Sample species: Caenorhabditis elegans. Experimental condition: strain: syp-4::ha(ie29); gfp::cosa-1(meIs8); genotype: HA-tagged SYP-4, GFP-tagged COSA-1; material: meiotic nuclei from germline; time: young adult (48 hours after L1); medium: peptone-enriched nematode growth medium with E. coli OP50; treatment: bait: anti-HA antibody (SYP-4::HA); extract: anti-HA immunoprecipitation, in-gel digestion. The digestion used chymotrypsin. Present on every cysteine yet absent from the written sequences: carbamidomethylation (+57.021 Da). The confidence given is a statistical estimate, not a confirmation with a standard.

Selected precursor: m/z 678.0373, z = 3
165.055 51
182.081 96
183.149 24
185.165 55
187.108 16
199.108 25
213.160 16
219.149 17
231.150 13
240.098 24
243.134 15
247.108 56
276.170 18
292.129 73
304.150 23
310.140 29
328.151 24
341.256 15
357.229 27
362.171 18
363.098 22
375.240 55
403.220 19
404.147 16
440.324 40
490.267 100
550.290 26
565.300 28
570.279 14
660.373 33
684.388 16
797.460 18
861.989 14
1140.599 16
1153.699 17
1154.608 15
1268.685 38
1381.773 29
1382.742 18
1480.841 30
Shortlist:
1) LVKVDEKKVNPTELEQY: 0.99
Monoisotopic mass: 2031.0888 Da
Error: +0.6 ppm
Bonds covered: 9 of 16
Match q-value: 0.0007
Protein's organism: Caenorhabditis elegans
Residues whose order the peaks leave open: L1-V2, D5-E6, K7-N10, P11-E13
Annotation:
182.081,y1
185.165,a2
213.160,b2
292.129,y2-H2O
310.140,y2
328.151,int PTE
341.256,b3
440.324,b4
570.279,int PTELE
684.388,b6
797.460,b14²⁺
861.989,b15²⁺
1153.699,b10
1480.841,b13